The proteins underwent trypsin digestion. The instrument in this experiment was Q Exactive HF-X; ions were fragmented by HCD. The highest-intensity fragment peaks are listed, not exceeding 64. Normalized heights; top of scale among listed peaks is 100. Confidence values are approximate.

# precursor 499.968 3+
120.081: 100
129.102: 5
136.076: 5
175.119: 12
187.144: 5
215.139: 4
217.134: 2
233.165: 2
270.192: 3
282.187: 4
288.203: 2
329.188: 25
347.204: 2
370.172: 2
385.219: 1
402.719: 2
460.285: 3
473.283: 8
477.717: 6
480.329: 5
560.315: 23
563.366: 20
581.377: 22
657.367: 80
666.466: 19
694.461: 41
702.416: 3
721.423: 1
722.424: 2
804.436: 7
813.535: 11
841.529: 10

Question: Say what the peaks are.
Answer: immonium F = 120.081, y6 = 657.367, b6 = 694.461, y6++ = 329.188, y5 = 560.315, b5 = 581.377, b5-H2O = 563.366, a6 = 666.466, y1 = 175.119, a7 = 813.535, b7 = 841.529, y4 = 473.283, y7 = 804.436, b4 = 480.329, internal LT-CO = 187.144, b5-H2O++ = 282.187, internal LT = 215.139, b2 = 270.192, internal PSAN = 370.172, y7++ = 402.719, y2 = 288.203, y3-NH3 = 385.219

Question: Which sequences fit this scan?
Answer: RLPLTLFPSANLR
Match probability: 99%

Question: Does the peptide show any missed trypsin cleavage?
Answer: The number of missed sites is 1: after R1.

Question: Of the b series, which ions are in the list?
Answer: b2, b4, b5, b6 and b7.